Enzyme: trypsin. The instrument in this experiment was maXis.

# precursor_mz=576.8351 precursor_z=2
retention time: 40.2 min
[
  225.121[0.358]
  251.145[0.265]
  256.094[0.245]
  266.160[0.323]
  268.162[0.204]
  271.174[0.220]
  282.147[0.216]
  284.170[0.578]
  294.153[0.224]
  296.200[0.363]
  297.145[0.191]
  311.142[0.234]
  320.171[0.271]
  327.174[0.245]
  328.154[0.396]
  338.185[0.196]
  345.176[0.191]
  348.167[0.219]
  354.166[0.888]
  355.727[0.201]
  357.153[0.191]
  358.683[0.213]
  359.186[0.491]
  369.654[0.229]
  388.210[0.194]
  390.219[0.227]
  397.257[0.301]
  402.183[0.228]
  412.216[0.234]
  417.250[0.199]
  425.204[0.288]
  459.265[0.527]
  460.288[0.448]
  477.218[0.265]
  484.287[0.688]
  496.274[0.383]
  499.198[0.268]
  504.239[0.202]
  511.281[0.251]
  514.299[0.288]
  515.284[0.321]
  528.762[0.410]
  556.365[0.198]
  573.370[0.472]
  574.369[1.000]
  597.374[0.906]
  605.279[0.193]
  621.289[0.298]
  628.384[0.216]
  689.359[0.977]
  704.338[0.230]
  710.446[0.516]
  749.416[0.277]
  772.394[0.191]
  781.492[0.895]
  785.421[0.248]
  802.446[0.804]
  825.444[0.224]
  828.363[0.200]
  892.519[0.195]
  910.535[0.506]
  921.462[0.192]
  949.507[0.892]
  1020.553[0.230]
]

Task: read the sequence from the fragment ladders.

The precursor at m/z 576.8351 with charge 2+ has a neutral mass of 1151.656 Da.

Reading from the C-terminal end, the y series starts at water plus a proton (19.018):
y2 284.170: +265.152 = a gap consistent with H + K
y3 397.257: +113.087 = L/I
y4 484.287: +87.030 = S
y5 597.374: +113.087 = L/I
y6 710.446: +113.072 = L/I
y7 781.492: +71.046 = A
y8 910.535: +129.043 = E
From the end of the y ladder to the whole peptide (MH+): 242.13 = a gap consistent with E + L/I, or K + N

From these steps alone: <242.13>EALLSL<265.152>. L stands for leucine or isoleucine, which have the same mass.

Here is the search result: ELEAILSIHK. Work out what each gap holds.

Gap 242.13 -> EL (242.127)
Gap 265.152 -> HK (265.154)
Its calculated mass is 1151.655 Da, and the precursor gives 1151.656.

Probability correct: 99%
Peak identities: 284.17: y_2 +HK; 397.26: y_3 +I; 484.29: y_4 +S; 597.37: y_5 +L; 710.45: y_6 +I; 355.73: y_6²⁺; 781.49: y_7 +A; 910.54: y_8 +E; 266.16: y_2-H2O; 892.52: y_8-H2O; 225.12: b_2-H2O; 354.17: b_3-H2O; 425.20: b_4-H2O